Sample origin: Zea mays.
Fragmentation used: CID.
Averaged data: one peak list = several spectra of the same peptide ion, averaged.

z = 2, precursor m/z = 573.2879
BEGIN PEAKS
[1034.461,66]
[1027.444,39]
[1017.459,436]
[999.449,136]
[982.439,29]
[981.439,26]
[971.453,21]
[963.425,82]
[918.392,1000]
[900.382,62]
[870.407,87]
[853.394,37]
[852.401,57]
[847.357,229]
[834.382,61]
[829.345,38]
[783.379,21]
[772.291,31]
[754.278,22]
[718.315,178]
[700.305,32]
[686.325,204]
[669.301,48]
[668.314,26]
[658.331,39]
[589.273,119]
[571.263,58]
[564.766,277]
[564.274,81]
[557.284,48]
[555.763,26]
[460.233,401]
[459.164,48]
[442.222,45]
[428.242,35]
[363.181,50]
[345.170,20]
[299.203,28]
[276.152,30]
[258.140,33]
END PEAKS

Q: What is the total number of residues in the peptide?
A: Peptide length = 10 residues.

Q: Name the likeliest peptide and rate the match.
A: KVAEEEPSEK 99%

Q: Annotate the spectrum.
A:
y2-H2O: 258.140
y2: 276.152
b3: 299.203
y3-H2O: 345.170
y3: 363.181
b4: 428.242
y4-H2O: 442.222
internal AEEE: 459.164
y4: 460.233
b5: 557.284
prec-H2O^2+: 564.274
prec-NH3^2+: 564.766
y5-H2O: 571.263
y5: 589.273
a6: 658.331
b6-H2O: 668.314
b6-NH3: 669.301
b6: 686.325
y6-H2O: 700.305
y6: 718.315
b7: 783.379
y7-H2O: 829.345
y7: 847.357
b8-H2O: 852.401
b8-H2O M+1: 853.394
b8: 870.407
y8-H2O: 900.382
y8: 918.392
a9: 971.453
b9-H2O: 981.439
b9-H2O M+1: 982.439
b9: 999.449
y9: 1017.459